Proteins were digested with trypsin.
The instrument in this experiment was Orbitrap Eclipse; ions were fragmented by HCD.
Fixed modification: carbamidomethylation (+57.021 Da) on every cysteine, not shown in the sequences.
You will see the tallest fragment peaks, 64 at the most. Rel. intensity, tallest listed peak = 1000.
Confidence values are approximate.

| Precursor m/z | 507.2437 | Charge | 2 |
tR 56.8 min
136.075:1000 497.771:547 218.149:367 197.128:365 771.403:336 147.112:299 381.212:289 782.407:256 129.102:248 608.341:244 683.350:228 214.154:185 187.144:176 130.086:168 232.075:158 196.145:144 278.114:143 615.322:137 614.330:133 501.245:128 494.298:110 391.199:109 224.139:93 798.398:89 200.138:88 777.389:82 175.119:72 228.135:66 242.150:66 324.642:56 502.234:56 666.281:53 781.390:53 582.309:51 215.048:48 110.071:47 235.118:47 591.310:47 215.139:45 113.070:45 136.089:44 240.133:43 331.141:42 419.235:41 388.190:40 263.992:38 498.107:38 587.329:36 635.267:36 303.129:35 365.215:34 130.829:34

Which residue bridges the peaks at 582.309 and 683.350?
The residue matching the gap of 101.041 is threonine (T), residue mass 101.048.

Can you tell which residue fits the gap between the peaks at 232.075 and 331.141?
With a residue mass of 99.068, valine (V) matches the gap of 99.066.

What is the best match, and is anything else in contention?
1. ACVTYFPR (high, 99%)

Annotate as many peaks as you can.
136.075 is imm. Y; 175.119 is y1; 232.075 is b2; 331.141 is b3; 419.235 is y3; 582.309 is y4; 683.350 is y5; 782.407 is y6
Likely also present: QLYNIYAK, 2+, precursor 506.78. Ions: 147.112 is y1; 218.149 is y2; 242.150 is b2; 381.212 is y3; 494.298 is y4; 608.341 is y5; 771.403 is y6